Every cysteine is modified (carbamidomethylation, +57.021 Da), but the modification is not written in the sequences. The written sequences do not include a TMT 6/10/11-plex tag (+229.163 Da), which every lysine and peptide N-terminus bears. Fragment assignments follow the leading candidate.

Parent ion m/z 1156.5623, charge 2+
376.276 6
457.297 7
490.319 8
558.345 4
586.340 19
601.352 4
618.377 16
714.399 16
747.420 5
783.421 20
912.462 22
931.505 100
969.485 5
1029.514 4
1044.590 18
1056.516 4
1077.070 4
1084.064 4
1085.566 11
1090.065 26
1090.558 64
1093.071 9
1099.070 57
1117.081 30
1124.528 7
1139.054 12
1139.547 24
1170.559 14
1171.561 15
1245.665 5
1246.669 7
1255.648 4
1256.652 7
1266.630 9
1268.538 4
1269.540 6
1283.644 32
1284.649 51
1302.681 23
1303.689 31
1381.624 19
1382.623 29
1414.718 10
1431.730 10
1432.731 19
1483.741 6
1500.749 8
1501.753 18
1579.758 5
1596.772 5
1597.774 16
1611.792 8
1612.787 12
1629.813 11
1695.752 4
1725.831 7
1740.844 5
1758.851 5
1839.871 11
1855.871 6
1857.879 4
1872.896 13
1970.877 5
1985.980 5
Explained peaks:
ion	m/z
y1 +K	376.276
y2 +N	490.319
y3 +Q	618.377
y4 +E	747.420
y6 +PS	931.505
y7 +L	1044.590
y9 +SN	1245.665
y10 +G	1302.681
y11 +E	1431.730
b2 +IN	457.297
b3 +E	586.340
b4 +Q	714.399
b9	1268.538
b10 +L	1381.624
y3-NH3	601.352
y12-H3PO4	1500.749
b5-H3PO4	783.421
b6-H3PO4	912.462
b7-H3PO4	969.485
b8-H3PO4	1056.516
b9-H3PO4	1170.559
b10-H3PO4	1283.644
b13-H3PO4	1596.772
a3	558.345
b9-H3PO4 13C	1171.561
y9 13C	1246.669
y10 13C	1303.689
b10 13C	1382.623
Putative peptide: INEQS[+79.9663]EGSNLPSEQNK (confidence 0.99)
Modified residues: phosphorylation on S5
Precursor error: +0.1 ppm
Backbone bonds with an ion: 12 of 15
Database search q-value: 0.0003
Source protein: Regulator of chromosome condensation, putative (PF3D7_0711500, C0H4M6)
Protein's organism: Plasmodium falciparum

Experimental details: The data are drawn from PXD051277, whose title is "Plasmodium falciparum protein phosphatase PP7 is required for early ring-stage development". Species of origin: Plasmodium falciparum 3D7. The study examines the role of the calcium-dependent phosphatase PP7 in asexual blood-stage Plasmodium falciparum using a rapamycin-inducible DiCre gene disruption line. Schizonts from vehicle (DMSO) and rapamycin-treated PP7-HA:loxP parasites (five replicates each) were pooled into one TMT10plex set for phosphoproteomics, so each run mixes both conditions. Peptides were generated by digestion with trypsin. The fragmentation method was CID, and the measurements were made on Orbitrap Eclipse.